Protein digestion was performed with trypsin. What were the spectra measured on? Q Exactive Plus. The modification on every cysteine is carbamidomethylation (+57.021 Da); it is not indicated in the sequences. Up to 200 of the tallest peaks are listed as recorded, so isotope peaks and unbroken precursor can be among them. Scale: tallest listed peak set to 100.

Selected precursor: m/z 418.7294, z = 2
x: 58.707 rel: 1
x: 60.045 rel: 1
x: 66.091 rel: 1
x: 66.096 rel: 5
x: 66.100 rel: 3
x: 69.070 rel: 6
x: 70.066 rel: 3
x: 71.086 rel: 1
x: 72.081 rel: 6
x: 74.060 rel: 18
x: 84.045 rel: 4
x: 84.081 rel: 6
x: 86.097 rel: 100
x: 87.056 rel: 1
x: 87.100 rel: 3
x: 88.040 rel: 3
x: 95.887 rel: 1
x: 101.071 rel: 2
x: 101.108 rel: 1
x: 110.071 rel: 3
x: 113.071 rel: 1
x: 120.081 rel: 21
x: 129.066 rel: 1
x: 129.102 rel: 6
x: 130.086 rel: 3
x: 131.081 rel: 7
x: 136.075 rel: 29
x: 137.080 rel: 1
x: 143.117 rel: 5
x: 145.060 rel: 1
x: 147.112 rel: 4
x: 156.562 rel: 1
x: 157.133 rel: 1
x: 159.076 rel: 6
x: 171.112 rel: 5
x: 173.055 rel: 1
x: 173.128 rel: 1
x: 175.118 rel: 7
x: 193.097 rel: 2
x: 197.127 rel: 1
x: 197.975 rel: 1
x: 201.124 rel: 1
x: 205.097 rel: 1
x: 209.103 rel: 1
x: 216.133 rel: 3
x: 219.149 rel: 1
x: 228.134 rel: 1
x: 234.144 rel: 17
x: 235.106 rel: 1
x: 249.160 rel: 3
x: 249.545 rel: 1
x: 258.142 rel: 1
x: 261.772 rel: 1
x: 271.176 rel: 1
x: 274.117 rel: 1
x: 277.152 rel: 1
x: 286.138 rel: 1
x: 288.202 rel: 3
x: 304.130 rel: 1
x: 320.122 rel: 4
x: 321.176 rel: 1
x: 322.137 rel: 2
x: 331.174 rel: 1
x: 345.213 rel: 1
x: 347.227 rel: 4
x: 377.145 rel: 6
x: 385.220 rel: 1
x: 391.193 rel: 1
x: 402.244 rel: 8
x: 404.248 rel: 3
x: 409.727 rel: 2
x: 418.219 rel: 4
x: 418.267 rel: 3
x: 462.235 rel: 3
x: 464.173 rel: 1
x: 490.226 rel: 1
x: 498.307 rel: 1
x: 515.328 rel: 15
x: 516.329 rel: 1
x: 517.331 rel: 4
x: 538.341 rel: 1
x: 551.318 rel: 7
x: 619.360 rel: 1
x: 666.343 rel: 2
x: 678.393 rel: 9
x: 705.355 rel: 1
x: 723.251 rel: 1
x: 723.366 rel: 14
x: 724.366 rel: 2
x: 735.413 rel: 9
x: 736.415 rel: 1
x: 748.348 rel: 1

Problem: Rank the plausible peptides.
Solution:
1. IGDFGISK 99%

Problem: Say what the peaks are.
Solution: 86.097 imm(L/I), 120.081 imm(F), 234.144 y2, 723.366 y7, 551.318 y5, 377.145 int(GDFG), 129.102 y1-H2O, 84.081 imm(K-NH3), 143.117 a2, 171.112 b2, 147.112 y1, 320.122 int(GDF), 347.227 y3, 216.133 y2-H2O, 87.100 imm(L/I) 13C, 462.235 a5, 130.086 y1-NH3, 404.248 y4, 88.040 imm(D), 666.343 y6, 724.366 y7 13C, 173.128 int(IS-CO), 173.055 int(GD), 490.226 b5, 145.060 int(GD-CO), 705.355 y7-H2O, 286.138 b3, 201.124 int(IS), 101.108 imm(K), 205.097 int(FG), 258.142 a3, 60.045 imm(S)

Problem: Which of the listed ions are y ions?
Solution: y1, y2, y3, y4, y5, y6 and y7.

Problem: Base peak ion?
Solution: Ion imm(L/I) is the peak at m/z 86.097: the immonium ion of leucine or isoleucine.